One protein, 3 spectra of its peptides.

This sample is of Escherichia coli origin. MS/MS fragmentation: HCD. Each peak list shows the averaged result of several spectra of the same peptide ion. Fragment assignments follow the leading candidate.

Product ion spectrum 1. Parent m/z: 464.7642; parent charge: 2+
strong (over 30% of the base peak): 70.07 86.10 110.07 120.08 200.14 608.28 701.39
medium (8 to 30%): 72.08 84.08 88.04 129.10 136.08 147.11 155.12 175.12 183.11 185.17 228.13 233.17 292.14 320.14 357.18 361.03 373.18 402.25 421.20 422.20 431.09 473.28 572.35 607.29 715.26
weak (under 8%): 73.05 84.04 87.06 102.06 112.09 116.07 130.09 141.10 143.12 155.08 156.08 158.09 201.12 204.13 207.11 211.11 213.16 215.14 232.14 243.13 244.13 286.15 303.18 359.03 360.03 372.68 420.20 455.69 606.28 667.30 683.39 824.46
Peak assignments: {"200.14": "a2", "86.10": "imm L/I", "701.39": "y7", "473.28": "y5", "72.08": "imm V", "572.35": "y6", "228.13": "b2", "175.12": "y1", "357.18": "b3", "402.25": "y4", "303.18": "y3", "102.06": "imm E", "87.06": "a1", "112.09": "imm R-NH3", "215.14": "int. IE-CO", "158.09": "y1-NH3", "683.39": "y7-H2O", "211.11": "b2-NH3", "84.04": "imm E-H2O", "232.14": "y2", "243.13": "int. IE", "286.15": "y3-NH3"}
Proposed peptide: NIEVAVAGR (confidence 99%)

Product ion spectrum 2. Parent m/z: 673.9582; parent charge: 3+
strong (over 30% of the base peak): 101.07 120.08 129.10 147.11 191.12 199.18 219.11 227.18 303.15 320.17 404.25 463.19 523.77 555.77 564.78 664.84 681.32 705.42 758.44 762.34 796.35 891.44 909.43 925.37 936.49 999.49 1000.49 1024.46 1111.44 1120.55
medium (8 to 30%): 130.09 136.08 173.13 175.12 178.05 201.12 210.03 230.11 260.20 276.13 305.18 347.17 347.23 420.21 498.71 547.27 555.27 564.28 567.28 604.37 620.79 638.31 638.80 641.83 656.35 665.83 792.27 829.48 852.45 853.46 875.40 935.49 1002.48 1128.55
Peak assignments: {"796.35": "y7", "147.11": "y1", "1111.44": "b9", "120.08": "imm F", "129.10": "y1-H2O", "762.34": "b6", "925.37": "b7", "681.32": "y6", "320.17": "b2", "303.15": "b2-NH3", "909.43": "y8", "1024.46": "y9", "463.19": "b7^2+", "201.12": "y2-NH3", "136.08": "imm Y", "130.09": "y1-NH3", "305.18": "y3", "567.28": "y5", "420.21": "y4", "498.71": "b8^2+"}
Proposed peptide: YRPETDM[Dioxidation]ADLDNFDSAK (confidence 99%)

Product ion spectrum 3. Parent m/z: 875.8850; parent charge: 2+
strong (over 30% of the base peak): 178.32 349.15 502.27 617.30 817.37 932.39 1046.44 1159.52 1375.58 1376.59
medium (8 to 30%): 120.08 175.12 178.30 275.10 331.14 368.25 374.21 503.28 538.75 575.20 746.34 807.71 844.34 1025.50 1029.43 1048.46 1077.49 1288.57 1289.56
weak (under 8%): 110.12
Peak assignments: {"1046.44": "y9", "1159.52": "y10", "1376.59": "y12 13C", "817.37": "y7", "932.39": "y8", "502.27": "y4", "1375.58": "y12", "617.30": "y5", "746.34": "y6", "1289.56": "y11 13C", "120.08": "imm F", "1029.43": "y9-NH3", "1288.57": "y11", "175.12": "y1", "503.28": "y4 13C", "374.21": "y3", "575.20": "b6-NH3"}
Proposed peptide: GNGFSELNDAEDQAQR (confidence 99%)

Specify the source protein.
Lysine--tRNA ligase (lysS, P0A8N3).

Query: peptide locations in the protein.
NIEVAVAGR (65-73), YRPETDMADLDNFDSAK (336-352), GNGFSELNDAEDQAQR (424-439).

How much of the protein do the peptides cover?
The protein has 505 residues and they cover 42 of them (8%).